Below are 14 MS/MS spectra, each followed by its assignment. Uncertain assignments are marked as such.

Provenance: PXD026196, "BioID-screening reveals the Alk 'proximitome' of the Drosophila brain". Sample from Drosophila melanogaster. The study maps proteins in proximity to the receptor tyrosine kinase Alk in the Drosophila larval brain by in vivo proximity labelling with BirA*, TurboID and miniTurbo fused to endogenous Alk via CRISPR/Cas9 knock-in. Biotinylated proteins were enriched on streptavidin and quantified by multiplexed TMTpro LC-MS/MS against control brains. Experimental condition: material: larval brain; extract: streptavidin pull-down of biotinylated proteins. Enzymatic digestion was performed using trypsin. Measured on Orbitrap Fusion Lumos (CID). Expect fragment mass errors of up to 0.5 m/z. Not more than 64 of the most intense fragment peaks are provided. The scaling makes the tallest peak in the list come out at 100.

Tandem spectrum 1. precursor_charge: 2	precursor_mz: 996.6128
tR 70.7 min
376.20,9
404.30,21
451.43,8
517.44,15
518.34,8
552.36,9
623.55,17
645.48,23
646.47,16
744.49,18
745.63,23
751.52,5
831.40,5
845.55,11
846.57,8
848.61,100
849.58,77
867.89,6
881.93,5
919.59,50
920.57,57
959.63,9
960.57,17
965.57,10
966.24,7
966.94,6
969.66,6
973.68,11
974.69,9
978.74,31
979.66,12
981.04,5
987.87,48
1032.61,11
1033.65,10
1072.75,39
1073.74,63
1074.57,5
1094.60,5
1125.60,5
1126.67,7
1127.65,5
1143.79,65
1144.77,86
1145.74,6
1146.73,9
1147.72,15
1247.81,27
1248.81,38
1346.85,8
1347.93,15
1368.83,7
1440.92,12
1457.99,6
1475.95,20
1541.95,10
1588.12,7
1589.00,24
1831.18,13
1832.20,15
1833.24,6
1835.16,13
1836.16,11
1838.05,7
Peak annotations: {"b1": 404.30, "y1": 451.43, "b2": 517.44, "y2": 552.36, "y3": 623.55, "b3": 645.48, "b4": 744.49, "y4": 751.52, "b5": 845.55, "y5": 848.61, "y6": 919.59, "b6": 960.57, "precursor-H2O^2": 987.87, "y7": 1032.61, "b7": 1073.74, "b7 13C": 1074.57, "b8-H2O": 1126.67, "b8": 1144.77, "b8 13C": 1145.74, "y8": 1147.72, "y9": 1248.81, "y10": 1347.93, "b11": 1440.92, "y11-H2O": 1457.99, "y11": 1475.95, "b12": 1541.95, "y12": 1589.00}
Rank 1: [TMTpro]-VIQVTN[Deamidated]IAPQATK[TMTpro] (tentative) / [TMTpro]-VIQVTNIAPQATK[TMTpro] as its M+1 isotope (doubtful) / [TMTpro]-VIQ[Deamidated]VTNIAPQATK[TMTpro] (doubtful)
Either deamidation, or the instrument picked a heavier isotope.
Protein match: Splicing factor SRp54 (Srp54, O61646)

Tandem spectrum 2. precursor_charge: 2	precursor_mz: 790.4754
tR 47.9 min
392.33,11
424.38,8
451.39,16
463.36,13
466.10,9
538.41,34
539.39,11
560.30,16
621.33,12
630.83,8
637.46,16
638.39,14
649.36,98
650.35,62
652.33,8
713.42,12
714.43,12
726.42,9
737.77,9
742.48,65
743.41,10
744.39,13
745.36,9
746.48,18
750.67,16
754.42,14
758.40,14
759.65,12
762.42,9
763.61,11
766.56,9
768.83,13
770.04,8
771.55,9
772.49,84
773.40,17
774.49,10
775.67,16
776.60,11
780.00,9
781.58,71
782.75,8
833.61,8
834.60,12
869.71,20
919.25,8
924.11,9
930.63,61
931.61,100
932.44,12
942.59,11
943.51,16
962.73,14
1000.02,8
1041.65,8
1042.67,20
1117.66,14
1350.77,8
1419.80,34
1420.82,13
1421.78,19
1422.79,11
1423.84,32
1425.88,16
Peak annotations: {"b1": 392.33, "y1": 451.39, "b2": 463.36, "y6^2": 466.10, "y2": 538.41, "y2 13C": 539.39, "a4": 621.33, "y3": 637.46, "b4": 649.36, "b5": 746.48, "y5": 833.61, "y6": 930.63, "b7": 942.59, "y7-NH3": 1042.67}
Rank 1: [TMTpro]-SAGEPPVVSK[TMTpro] as its M+1 isotope (confident)
Formula: C58[13C]14H121N13[15N]4O21; Explained intensity: 26%; Protein match: GH05942p (DmTOM1, Q9VSZ1)

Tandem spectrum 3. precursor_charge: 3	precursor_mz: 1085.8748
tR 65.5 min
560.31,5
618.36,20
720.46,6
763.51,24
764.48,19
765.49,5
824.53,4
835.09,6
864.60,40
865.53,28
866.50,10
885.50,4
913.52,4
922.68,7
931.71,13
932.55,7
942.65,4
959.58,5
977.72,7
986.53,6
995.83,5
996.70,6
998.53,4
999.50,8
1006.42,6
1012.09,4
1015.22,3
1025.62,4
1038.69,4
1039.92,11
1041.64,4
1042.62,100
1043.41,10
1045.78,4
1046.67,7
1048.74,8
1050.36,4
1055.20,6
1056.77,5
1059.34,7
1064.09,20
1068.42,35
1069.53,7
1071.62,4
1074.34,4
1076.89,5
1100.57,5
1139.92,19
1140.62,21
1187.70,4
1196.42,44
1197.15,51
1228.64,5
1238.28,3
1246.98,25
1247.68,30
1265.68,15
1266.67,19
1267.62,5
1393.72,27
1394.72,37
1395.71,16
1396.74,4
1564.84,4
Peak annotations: {"y4": 763.51, "y5": 864.60, "y5 13C": 865.53, "y14^2": 931.71, "y6-H2O": 959.58, "y6": 977.72, "b7": 1038.69, "b16^2": 1046.67, "y7": 1048.74, "b18^2": 1139.92, "b19^2": 1196.42, "b20^2": 1246.98, "b9-H2O": 1247.68, "b9": 1265.68, "b10": 1393.72}
Rank 1: [TMTpro]-SETEASEQVQPEDEDLDAITPNTK[TMTpro] as its M+1 isotope (leaning) / [TMTpro]-SETEASEQVQ[Deamidated]PEDEDLDAITPNTK[TMTpro] (doubtful)
Either deamidation, or the instrument picked a heavier isotope.
Protein match: Vacuolar protein sorting-associated protein 26 (Vps26, Q9W552)

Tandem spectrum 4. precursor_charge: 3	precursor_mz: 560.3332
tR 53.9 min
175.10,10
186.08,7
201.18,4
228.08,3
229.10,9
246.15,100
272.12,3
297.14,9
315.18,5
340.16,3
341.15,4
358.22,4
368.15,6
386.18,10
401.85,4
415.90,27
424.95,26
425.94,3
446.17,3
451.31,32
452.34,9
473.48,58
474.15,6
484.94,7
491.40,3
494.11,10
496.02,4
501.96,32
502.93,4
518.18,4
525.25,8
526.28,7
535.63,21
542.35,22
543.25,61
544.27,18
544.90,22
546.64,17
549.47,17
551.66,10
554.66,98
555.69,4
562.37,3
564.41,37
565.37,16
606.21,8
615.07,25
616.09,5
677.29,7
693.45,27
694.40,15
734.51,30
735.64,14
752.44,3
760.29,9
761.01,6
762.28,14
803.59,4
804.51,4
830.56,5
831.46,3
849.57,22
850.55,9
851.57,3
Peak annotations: {"b2^2": 246.15, "b5^2": 415.90, "y1": 451.31, "y1 13C": 452.34, "b6^2": 473.48, "b2": 491.40, "y6^2": 494.11, "b7^2": 501.96, "b8-H2O^2": 549.47, "precursor-H2O^3": 554.66, "b3": 562.37, "y2": 564.41, "y2 13C": 565.37, "b9^2": 615.07, "b4": 693.45, "b4 13C": 694.40, "y4": 734.51, "y4 13C": 735.64, "b5": 830.56, "y5": 849.57, "y5 13C": 850.55}
Rank 1: [TMTpro]-SVAMHN[Deamidated]GIIK[TMTpro] (confident)
Formula: C62[13C]14H129N15[15N]4O20S; Mass error: +2.7 ppm; Explained intensity: 60%; Protein match: Protein still life, isoform SIF type 1 (sif, P91621)

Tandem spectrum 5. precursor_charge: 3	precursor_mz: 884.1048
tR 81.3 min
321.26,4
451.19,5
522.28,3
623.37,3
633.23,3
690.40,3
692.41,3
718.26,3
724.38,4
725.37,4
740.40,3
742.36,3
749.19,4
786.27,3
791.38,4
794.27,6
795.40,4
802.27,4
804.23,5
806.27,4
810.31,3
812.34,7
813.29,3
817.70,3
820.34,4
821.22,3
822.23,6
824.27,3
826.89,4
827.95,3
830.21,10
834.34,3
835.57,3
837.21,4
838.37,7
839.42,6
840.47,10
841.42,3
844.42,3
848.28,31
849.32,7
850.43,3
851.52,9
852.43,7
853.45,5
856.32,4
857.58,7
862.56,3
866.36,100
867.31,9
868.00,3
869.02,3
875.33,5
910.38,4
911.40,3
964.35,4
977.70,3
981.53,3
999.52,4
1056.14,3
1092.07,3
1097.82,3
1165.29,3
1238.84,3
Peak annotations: {"y3": 451.19, "y4": 522.28, "y5": 623.37, "y6": 724.38, "b9-H2O": 981.53, "b9": 999.52}
Rank 1: TELLLQETAGQLQADEGETTAEFR (fairly confident)
Formula: C112H180N30O44; Mass error: +5.9 ppm; Explained intensity: 6%; Protein match: LD41718p (Dmel\CG2260, Q9W3K3)

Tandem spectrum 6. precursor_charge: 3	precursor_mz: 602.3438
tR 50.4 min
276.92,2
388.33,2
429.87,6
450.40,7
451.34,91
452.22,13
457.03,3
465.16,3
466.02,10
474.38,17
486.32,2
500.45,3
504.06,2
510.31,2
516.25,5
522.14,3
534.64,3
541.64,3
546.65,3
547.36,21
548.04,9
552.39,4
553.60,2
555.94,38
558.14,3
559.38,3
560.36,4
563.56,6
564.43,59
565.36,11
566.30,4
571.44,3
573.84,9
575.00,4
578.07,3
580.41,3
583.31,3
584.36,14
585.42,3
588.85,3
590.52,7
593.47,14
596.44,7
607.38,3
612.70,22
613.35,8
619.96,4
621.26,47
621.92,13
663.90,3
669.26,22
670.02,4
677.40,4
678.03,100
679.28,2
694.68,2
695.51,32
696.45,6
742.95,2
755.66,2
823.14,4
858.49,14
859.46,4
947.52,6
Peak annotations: {"y1": 451.34, "y1 13C": 452.22, "b6^2": 474.38, "y2-NH3 or b7-NH3^2": 547.36, "b7^2": 555.94, "y2": 564.43, "y2 13C": 565.36, "b8^2": 621.26, "b9^2": 678.03, "y3": 695.51, "y3 13C": 696.45, "y4": 858.49, "b6": 947.52}
Rank 1: K[TMTpro]DVDNAYMIK[TMTpro] (leaning) / [TMTpro]-KDVDNAYMIK[TMTpro] (doubtful)
The doubt is over which residue is modified.
Protein match: Keratin, type II cytoskeletal 2 epidermal (KRT2, P35908)

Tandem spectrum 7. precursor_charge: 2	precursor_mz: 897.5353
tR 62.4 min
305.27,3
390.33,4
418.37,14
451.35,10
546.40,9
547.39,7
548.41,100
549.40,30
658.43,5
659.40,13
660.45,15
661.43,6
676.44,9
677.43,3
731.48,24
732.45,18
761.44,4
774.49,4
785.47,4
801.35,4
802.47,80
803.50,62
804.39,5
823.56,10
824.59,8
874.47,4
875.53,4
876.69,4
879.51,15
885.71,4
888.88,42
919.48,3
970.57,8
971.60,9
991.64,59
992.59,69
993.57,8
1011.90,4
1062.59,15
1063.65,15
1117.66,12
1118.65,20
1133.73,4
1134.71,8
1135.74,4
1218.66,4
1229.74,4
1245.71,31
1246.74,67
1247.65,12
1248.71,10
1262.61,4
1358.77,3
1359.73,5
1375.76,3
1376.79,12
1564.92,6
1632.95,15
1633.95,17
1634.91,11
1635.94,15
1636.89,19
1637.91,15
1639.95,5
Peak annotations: {"a1": 390.33, "b1": 418.37, "y1": 451.35, "b2": 546.40, "y2": 548.41, "y2 13C": 549.40, "y3-H2O": 658.43, "y3-NH3": 659.40, "b3": 660.45, "b3 13C": 661.43, "y3": 676.44, "y3 13C": 677.43, "b4": 731.48, "a5": 774.49, "b5-NH3": 785.47, "b5": 802.47, "y4": 823.56, "precursor-NH3^2": 888.88, "b7": 970.57, "y6": 991.64, "y7": 1062.59, "b8": 1117.66, "y8": 1133.73, "y9-H2O": 1229.74, "b9": 1245.71, "y10-NH3": 1358.77, "y10": 1375.76}
Rank 1: [TMTpro]-LQNAAPAFQPK[TMTpro] as its M+1 isotope (fairly confident)
Formula: C70[13C]14H135N17[15N]4O21; Explained intensity: 51%; Protein match: Caper, isoform A (Caper, Q9VM49)

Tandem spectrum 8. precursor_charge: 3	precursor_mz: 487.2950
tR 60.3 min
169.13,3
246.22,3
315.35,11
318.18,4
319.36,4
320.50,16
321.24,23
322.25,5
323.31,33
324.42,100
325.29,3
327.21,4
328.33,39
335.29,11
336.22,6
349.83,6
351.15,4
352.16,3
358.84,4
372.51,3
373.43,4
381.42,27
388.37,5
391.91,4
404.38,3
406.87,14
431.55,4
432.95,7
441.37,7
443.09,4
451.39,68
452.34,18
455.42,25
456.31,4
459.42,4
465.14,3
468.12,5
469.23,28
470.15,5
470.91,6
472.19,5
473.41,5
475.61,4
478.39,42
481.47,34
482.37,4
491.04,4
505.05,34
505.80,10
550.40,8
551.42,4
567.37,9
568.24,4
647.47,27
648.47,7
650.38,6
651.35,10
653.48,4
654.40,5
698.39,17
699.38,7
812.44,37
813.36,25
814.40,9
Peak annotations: {"y3^2": 324.42, "y4^2": 381.42, "b4^2": 406.87, "y1": 451.39, "y1 13C": 452.34, "b5^2": 455.42, "b6^2": 505.05, "y2": 550.40, "b2": 567.37, "b2 13C": 568.24, "y3": 647.47, "y3 13C": 648.47, "b3": 698.39, "b3 13C": 699.38, "b4": 812.44}
Rank 1: [TMTpro]-YVMNPVK[TMTpro] as its M+1 isotope (confident)
Formula: C55[13C]14H113N11[15N]4O16S; Explained intensity: 47%; Protein match: Ribosome biogenesis protein BRX1 homolog (CG11583, Q9VZE6)

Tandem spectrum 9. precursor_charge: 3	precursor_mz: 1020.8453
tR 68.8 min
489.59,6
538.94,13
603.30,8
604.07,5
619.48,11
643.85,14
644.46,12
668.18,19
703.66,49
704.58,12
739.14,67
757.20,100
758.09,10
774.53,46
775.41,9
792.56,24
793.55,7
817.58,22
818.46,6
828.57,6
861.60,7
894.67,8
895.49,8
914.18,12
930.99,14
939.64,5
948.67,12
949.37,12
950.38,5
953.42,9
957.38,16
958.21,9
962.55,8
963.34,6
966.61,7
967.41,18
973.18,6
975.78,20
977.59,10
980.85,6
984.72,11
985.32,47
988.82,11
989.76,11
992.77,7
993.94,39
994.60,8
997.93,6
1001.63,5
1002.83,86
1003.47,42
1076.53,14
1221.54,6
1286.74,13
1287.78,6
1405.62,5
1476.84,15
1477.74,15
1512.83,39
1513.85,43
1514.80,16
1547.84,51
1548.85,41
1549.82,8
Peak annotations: {"b7^2": 538.94, "b8^2": 603.30, "y3": 619.48, "y9^2": 643.85, "b11^2": 739.14, "y11^2": 757.20, "b12^2": 774.53, "y12^2": 792.56, "y5": 817.58, "y5 13C": 818.46, "b6": 977.59, "y16^2": 992.77, "b7": 1076.53, "y9": 1286.74, "y9 13C": 1287.78, "b10": 1405.62, "b11": 1476.84, "b11 13C": 1477.74, "y11": 1512.83, "y11 13C": 1513.85, "b12": 1547.84, "b12 13C": 1548.85}
Rank 1: [TMTpro]-DEEVEAVEEAAAPEPEDQPTPAK[TMTpro] as its M+1 isotope (fairly confident)
Formula: C119[13C]14H209N27[15N]4O50; Explained intensity: 48%

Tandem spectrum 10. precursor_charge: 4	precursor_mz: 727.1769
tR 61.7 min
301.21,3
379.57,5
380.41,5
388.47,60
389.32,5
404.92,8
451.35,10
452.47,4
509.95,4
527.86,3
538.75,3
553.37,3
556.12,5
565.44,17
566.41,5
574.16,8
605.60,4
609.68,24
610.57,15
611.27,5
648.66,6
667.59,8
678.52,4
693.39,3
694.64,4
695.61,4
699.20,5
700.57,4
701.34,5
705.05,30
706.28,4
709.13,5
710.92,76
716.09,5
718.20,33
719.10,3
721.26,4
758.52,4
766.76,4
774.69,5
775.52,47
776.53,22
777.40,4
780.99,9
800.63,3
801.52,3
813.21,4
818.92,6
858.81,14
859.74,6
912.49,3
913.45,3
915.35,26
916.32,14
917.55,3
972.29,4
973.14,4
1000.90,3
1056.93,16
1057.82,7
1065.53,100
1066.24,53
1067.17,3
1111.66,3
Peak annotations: {"y4^2": 388.47, "y1": 451.35, "y2": 565.44, "y2 13C": 566.41, "b5^2": 574.16, "b6^2": 609.68, "y3": 678.52, "y4-NH3": 758.52, "y4": 775.52, "y4 13C": 776.53, "b11^2": 858.81, "b12^2": 915.35, "b13^2": 972.29, "b15-NH3^2": 1056.93, "b15^2": 1065.53}
Rank 1: [TMTpro]-AK[TMTpro]PLQAPESGQINGEPLNK[TMTpro] as its M+2 isotope (tentative) / [TMTpro]-AK[TMTpro]PLQAPESGQIN[Deamidated]GEPLNK[TMTpro] as its M+1 isotope (doubtful)
Either deamidation, or the instrument picked a heavier isotope.
Protein match: receptor protein-tyrosine kinase (Alk, Q7KJ08)

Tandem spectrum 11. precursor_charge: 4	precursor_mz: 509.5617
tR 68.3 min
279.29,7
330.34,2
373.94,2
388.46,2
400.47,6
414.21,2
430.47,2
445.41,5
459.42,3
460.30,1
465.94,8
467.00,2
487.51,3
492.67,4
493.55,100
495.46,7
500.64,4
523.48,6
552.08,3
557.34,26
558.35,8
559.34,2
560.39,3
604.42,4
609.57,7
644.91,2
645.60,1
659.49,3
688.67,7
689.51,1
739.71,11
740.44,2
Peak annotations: {"b9^3": 493.55, "b8^2": 523.48, "y7^2": 552.08, "y5": 557.34, "y5 13C": 558.35, "b3": 560.39, "y8^2": 609.57, "y9^2": 644.91, "b4": 659.49, "y10^2": 688.67, "b9^2": 739.71}
Rank 1: [TMTpro]-ALAVSADLK[TMTpro]PN[Deamidated]GIR as its M+1 isotope (tentative)

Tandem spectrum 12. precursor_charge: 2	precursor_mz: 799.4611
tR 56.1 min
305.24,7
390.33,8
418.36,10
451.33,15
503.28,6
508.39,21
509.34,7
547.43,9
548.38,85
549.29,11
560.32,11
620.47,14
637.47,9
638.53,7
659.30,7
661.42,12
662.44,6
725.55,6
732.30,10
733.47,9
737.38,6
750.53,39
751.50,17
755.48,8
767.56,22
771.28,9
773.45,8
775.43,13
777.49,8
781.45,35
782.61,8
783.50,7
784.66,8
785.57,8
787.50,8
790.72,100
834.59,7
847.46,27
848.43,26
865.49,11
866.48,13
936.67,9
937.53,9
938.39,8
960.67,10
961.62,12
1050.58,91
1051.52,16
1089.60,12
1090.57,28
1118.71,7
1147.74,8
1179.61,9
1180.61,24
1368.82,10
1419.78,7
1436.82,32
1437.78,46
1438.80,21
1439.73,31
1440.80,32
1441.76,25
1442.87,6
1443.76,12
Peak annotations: {"a1": 390.33, "b1": 418.36, "y1": 451.33, "y2": 508.39, "y2 13C": 509.34, "y3-NH3": 620.47, "y3": 637.47, "b3": 661.42, "b3 13C": 662.44, "b4": 732.30, "y4": 750.53, "y4 13C": 751.50, "b5": 847.46, "y5": 865.49, "y6": 936.67, "b6": 960.67, "b7": 1089.60, "a8": 1118.71, "y8": 1179.61}
Rank 1: [TMTpro]-INEADLEGK[TMTpro] as its M+1 isotope (fairly confident)
Formula: C57[13C]14H119N13[15N]4O23; Explained intensity: 23%; Protein match: U4/U6.U5 small nuclear ribonucleoprotein 27 kDa protein (ytr, Q8I7W6)

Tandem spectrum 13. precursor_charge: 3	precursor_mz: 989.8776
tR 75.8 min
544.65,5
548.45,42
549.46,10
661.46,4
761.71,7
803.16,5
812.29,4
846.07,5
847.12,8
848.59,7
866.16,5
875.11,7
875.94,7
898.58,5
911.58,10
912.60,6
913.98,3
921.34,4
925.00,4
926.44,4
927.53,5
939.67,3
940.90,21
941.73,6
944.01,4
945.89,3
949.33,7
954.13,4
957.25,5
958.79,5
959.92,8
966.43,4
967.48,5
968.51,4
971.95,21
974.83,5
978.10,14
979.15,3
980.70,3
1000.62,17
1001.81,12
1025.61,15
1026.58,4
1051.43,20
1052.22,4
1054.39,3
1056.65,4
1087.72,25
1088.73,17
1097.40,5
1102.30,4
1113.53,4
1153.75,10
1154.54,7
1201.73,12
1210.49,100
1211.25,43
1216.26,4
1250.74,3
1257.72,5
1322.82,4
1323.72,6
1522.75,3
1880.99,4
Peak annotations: {"y2": 548.45, "y2 13C": 549.46, "y3": 661.46, "b13^2": 761.71, "b14-H2O^2": 803.16, "b16-H2O^2": 875.11, "b6": 911.58, "b6 13C": 912.60, "b17^2": 940.90, "y17^2": 971.95, "y6": 1000.62, "y6 13C": 1001.81, "b7": 1025.61, "b7 13C": 1026.58, "y7": 1087.72, "y7 13C": 1088.73, "b21^2": 1153.75, "b22^2": 1210.49, "y9": 1257.72, "b10": 1322.82}
Rank 1: [TMTpro]-SSSMTINPSLGAATSGISPNQIPK[TMTpro] as its M+1 isotope (leaning) / [TMTpro]-SSSMTIN[Deamidated]PSLGAATSGISPNQIPK[TMTpro] (doubtful)
Either deamidation, or the instrument picked a heavier isotope.
Protein match: Bip2 protein (Taf3, Q9XZU7)

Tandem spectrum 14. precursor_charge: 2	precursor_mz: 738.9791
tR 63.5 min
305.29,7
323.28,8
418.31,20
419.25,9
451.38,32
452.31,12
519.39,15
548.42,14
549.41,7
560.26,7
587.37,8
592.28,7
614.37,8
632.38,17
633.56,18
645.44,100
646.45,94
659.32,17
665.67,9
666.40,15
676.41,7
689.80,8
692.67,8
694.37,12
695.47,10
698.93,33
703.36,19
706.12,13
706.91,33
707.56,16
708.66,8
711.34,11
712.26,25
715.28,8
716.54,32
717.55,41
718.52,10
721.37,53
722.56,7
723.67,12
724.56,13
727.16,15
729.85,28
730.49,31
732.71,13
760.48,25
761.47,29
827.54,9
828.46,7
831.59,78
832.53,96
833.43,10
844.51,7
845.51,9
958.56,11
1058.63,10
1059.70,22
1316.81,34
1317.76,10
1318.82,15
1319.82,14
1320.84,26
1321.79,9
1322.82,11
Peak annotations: {"b1": 418.31, "y1": 451.38, "y1 13C": 452.31, "b2": 519.39, "y2": 548.42, "y2 13C": 549.41, "b3-H2O": 614.37, "b3": 632.38, "y3": 645.44, "y4": 716.54, "b4": 760.48, "y5-NH3": 827.54, "b5": 831.59, "y5": 844.51, "y7": 1058.63}
Rank 1: [TMTpro]-LTLQAPPK[TMTpro] as its M+1 isotope (confident)
Formula: C56[13C]14H120N12[15N]4O17; Explained intensity: 29%; Protein match: IST1 homolog (Ist1, Q9VRY6)